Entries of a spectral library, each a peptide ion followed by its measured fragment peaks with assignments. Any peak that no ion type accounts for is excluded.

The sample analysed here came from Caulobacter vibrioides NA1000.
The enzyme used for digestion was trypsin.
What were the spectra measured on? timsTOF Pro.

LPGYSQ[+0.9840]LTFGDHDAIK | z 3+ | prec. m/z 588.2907
331.232 | 5 y3+
502.254 | 7 y9++
614.292 | 6 y11-H2O++
623.302 | 6 y11++
647.303 | 20 b6+
698.345 | 5 y6+
752.337 | 11 b14++
755.371 | 13 y7+
861.436 | 4 b8+
902.431 | 15 y8+
1649.777 | 100 y15+
1762.868 | 49 parent+
Est. probability: 95%